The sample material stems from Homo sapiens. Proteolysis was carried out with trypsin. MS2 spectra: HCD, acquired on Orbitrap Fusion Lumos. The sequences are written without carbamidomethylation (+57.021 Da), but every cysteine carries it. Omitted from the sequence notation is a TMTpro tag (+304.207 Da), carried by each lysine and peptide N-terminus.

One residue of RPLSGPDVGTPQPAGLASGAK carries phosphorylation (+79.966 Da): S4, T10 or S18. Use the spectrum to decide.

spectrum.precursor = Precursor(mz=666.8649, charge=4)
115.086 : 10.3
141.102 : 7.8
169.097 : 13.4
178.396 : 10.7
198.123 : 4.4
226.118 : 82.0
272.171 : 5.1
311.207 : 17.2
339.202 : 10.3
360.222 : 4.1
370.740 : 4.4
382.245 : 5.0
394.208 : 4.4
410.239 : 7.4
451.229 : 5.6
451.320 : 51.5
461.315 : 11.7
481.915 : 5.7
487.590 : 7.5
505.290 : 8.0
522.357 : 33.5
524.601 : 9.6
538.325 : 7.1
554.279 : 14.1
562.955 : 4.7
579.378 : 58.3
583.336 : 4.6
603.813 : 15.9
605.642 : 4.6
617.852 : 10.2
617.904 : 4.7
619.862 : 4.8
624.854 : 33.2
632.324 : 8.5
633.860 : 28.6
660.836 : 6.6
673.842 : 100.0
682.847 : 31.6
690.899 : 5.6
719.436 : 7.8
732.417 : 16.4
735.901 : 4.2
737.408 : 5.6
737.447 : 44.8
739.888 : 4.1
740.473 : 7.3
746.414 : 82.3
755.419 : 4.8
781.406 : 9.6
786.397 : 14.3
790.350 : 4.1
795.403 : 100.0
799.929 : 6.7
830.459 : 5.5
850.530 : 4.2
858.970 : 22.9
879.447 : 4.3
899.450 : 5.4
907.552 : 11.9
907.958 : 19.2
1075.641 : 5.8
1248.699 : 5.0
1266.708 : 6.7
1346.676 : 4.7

The modification is located at S4, i.e. RPLS[Phospho]GPDVGTPQPAGLASGAK. Compatible with b7++ at 554.279, b8++ at 603.813 and b9++ at 632.324: S4. Not compatible: T10. Fits S4, not S18: b10++ at 682.847, y5 at 737.447 and b12++ at 795.403.

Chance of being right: 0.99
Interpreted peaks: b10-H2O++ at 673.842 | b12++ at 795.403 | b12-H3PO4++ at 746.414 | internal PQ at 226.118 | y3 at 579.378 | y1 at 451.320 | y5 at 737.447 | y2 at 522.357 | b10++ at 682.847 | b10-H3PO4++ at 633.860 | b15-H3PO4++ at 858.970 | b15++ at 907.958 | b8++ at 603.813 | b12-H2O++ at 786.397 | b7++ at 554.279 | internal PA at 169.097 | y7 at 907.552 | b1 at 461.315 | internal PAGL at 339.202 | b9++ at 632.324 | b7-H3PO4++ at 505.290 | internal PA-CO at 141.102 | y5-H2O at 719.436 | internal PAGLA at 410.239 | b4-H3PO4 at 740.473 | y9++ at 538.325 | b10-H3PO4 at 1266.708 | y9 at 1075.641 | internal PQPAG at 451.229 | b14-H3PO4++ at 830.459 | b15-NH3++ at 899.450 | b10-H2O at 1346.676 | b9-H3PO4++ at 583.336 | internal PQ-CO at 198.123 | b4-H3PO4++ at 370.740 | internal PQPA at 394.208 | b14++ at 879.447 | y6 at 850.530 | y5-H2O++ at 360.222